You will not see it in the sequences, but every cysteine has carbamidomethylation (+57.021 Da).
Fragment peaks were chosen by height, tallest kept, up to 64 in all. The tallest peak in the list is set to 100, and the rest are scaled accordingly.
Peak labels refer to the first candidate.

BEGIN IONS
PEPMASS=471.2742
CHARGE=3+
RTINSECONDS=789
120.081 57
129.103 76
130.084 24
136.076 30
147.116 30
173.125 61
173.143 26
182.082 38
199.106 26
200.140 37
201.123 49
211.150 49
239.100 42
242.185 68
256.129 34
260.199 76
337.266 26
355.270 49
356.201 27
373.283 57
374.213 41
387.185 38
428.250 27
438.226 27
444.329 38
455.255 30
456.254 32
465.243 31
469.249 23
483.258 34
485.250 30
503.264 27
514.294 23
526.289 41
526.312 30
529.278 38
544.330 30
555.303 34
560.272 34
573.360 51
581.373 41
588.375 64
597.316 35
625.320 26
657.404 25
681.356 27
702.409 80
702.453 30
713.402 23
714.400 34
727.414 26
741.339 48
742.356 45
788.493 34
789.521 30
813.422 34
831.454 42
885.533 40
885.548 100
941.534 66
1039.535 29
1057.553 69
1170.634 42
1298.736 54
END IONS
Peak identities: 702.409 = y6, 129.103 = y1-H2O, 260.199 = y2, 1057.553 = y9, 242.185 = b2, 373.283 = y3, 1298.736 = y11, 573.360 = y5, 355.270 = b3, 831.454 = y7, 1170.634 = y10, 581.373 = b5, 444.329 = y4, 529.278 = y9++, 147.116 = y1, 1039.535 = b9, 337.266 = b3-H2O, 130.084 = y1-NH3
Plausible peptides:
- LKIPEEEEALLK | 99%
PTMs: none
Calculated mass: 1410.7970 Da
Explained intensity: 34%
Backbone bonds with an ion: 10 of 11
Neutral mass: 1410.801 Da

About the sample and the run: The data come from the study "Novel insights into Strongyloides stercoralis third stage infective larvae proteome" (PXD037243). Source organism: Strongyloides stercoralis. 10,000 iL3 lysed in RapiGest/TEAB with sonication; reduced (TCEP), alkylated (iodoacetamide), trypsin-digested, C18 cleanup. Micro-LC (Halo C18) and nano-LC (PepMap C18) with TripleTOF 5600+ DDA; searched with ProteinPilot/Mascot against S. stercoralis UniProt. Sample details: material: infective third-stage larvae (iL3); time: 3 days agar plate culture; extract: RapiGest SF in TEAB lysate, tryptic digest. Digestion: trypsin. Which instrument? TripleTOF 5600.